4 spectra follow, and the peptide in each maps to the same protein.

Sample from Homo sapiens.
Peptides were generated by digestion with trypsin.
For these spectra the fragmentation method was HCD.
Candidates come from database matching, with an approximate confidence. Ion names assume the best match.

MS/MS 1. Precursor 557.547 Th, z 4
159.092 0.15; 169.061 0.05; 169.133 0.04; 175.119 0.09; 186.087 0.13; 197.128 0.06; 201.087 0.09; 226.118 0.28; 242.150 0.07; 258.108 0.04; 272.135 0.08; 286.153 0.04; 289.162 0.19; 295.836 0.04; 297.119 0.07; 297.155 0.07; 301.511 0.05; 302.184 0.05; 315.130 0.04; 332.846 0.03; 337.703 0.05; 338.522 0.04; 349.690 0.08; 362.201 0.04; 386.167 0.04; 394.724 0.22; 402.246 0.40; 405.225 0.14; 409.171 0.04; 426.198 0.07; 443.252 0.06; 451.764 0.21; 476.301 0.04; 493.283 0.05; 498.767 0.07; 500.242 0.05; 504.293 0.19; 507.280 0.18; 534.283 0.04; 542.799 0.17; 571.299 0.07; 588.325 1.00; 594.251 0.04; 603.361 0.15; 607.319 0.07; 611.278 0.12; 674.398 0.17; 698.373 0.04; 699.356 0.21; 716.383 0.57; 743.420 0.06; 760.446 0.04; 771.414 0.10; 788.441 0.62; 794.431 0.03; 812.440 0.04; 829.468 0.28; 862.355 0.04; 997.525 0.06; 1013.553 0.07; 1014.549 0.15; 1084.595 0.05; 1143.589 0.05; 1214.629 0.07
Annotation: y1 175.119, y2 289.162, y3 402.246, y4 588.325, y5 716.383, y6 829.468, y8 1014.549, y9 1143.589, y10 1214.629, b2 197.128, b4 405.225, b5 504.293, b6 603.361, b6++ 302.184, b7 674.398, b7++ 337.703, b8 788.441, b8++ 394.724, b9++ 443.252, b10 1013.553, b10++ 507.280, b11 1084.595, b11++ 542.799, b12++ 607.319, y2-NH3 272.135, y4-NH3 571.299, y4-NH3++ 286.153, y5-NH3 699.356, y6-NH3 812.440, y8-NH3 997.525, b8-NH3 771.414, b10-NH3++ 498.767, b11-NH3++ 534.283, a2 169.133, a5 476.301, a8 760.446, AN internal 186.087, AE internal 201.087, PQ internal 226.118, QL internal 242.150, AEG internal 258.108, EGQ-H2O internal 297.119, PQA internal 297.155, EGQ internal 315.130, QAEG internal 386.167, PQAE internal 426.198, PQAEGQ internal 611.278, imm. W 159.092
ID: PVAHVVANPQAEGQLQWLNR
Estimated confidence: 99%

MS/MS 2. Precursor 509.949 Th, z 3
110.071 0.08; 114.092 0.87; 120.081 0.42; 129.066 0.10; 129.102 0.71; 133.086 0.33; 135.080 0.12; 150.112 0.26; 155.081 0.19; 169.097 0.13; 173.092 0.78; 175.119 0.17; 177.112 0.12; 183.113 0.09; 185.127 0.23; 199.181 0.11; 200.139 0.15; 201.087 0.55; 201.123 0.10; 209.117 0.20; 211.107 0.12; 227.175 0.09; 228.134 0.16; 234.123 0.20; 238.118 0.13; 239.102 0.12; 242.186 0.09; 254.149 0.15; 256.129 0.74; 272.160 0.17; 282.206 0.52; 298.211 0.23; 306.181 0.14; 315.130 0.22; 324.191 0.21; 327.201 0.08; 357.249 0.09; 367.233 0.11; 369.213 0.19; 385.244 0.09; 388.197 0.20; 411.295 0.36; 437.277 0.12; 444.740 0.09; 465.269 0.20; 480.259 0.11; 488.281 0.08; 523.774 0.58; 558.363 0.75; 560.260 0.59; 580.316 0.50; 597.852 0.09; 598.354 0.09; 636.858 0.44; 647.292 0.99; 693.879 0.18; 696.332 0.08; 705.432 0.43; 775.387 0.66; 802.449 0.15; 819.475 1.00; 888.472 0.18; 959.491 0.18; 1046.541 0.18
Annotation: y1 175.119, y4 560.260, y5 647.292, y6 775.387, y6++ 388.197, y7 888.472, y7++ 444.740, y8++ 480.259, y9 1046.541, y9++ 523.774, y10++ 580.316, y11++ 636.858, y12++ 693.879, b2 256.129, b3 369.213, b2-H2O 238.118, b2-NH3 239.102, b4-NH3 465.269, a1 114.092, a2 228.134, LS-H2O internal 183.113, AI internal 185.127, LL-CO internal 199.181, LS internal 201.123, LL internal 227.175, IK internal 242.186, LSA-H2O internal 254.149, LSA internal 272.160, LLSA internal 385.244
ID: (+42.01)-VNLLSAIKSPC(+57.02)QR
Estimated confidence: 99%

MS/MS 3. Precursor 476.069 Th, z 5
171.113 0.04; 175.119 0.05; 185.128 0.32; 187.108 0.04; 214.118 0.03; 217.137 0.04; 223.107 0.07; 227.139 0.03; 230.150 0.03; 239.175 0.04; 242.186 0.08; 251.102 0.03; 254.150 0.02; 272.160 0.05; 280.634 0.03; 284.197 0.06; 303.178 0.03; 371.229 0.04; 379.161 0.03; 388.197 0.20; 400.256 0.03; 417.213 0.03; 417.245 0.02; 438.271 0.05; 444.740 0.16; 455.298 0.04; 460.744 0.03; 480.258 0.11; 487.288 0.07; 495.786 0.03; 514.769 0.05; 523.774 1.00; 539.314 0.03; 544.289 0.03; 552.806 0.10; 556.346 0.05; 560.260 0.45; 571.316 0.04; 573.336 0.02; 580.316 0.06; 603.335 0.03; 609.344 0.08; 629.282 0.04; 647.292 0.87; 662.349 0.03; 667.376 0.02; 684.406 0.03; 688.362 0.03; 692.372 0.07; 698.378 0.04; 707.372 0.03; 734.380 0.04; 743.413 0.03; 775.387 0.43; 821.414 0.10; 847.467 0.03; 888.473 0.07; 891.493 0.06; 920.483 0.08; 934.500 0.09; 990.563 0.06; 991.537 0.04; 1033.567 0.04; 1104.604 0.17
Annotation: y1 175.119, y2 303.178, y4 560.260, y4++ 280.634, y5 647.292, y6 775.387, y6++ 388.197, y7 888.473, y7++ 444.740, y8++ 480.258, y9++ 523.774, y10++ 580.316, y13++ 743.413, y18+++ 698.378, b2 185.128, b3 284.197, b4 371.229, b6 662.349, b8 891.493, b9 990.563, b9++ 495.786, b10 1104.604, b10++ 552.806, b11++ 609.344, y5-H2O 629.282, y9-H2O++ 514.769, y10-H2O++ 571.316, b10-NH3++ 544.289, AV internal 171.113, VS internal 187.108, VN internal 214.118, SY-CO internal 223.107, TK internal 230.150, IK internal 242.186, SY internal 251.102, LSA-H2O internal 254.150, LSA internal 272.160, SYQ internal 379.161, SAIK internal 400.256, KVNL internal 455.298
ID: IAVSYQTKVNLLSAIKSPC(+57.02)QR
Estimated confidence: 99%

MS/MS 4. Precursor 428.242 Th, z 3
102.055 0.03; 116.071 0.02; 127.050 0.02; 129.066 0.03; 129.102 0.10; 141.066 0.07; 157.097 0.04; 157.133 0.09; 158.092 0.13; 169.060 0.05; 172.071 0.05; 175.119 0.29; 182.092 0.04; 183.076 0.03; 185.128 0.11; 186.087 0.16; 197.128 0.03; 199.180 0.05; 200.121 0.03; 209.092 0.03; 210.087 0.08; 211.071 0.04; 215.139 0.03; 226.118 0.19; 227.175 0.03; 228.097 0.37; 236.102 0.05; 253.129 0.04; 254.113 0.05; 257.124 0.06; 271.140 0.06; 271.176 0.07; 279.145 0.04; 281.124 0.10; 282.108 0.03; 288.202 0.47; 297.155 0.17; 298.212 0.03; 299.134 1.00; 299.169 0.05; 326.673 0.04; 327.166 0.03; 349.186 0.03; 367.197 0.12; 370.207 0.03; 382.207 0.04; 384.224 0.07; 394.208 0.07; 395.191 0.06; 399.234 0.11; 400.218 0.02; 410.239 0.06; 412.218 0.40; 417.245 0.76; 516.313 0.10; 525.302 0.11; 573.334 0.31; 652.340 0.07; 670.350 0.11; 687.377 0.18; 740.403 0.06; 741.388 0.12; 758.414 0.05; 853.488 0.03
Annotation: y1 175.119, y2 288.202, y3 417.245, y4 516.313, y5 573.334, y6 687.377, y7 758.414, b2 228.097, b3 299.134, b4 412.218, b5 525.302, y1-NH3 158.092, y2-NH3 271.176, y3-H2O 399.234, y3-NH3 400.218, y3-H2O++ 200.121, y6-NH3 670.350, y7-H2O 740.403, y7-NH3 741.388, y8-H2O 853.488, b2-H2O 210.087, b2-NH3 211.071, b3-H2O 281.124, b3-NH3 282.108, b4-H2O 394.208, b4-NH3 395.191, a3 271.140, a4 384.224, GV-CO internal 129.102, GV internal 157.097, AL-CO internal 157.133, NG internal 172.071, AL internal 185.128, NA internal 186.087, LL-CO internal 199.180, LL internal 227.175, ALL internal 298.212, NAL internal 299.169, imm. E 102.055
ID: (+42.01)-ANALLANGVELR
Estimated confidence: 99%

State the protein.
Tumor necrosis factor (TNF, P01375).

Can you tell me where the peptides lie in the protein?
PVAHVVANPQAEGQLQWLNR (88-107), ANALLANGVELR (109-120), IAVSYQTKVNLLSAIKSPCQR (159-179), VNLLSAIKSPCQR (167-179).

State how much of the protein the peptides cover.
53 out of 233 residues (23%).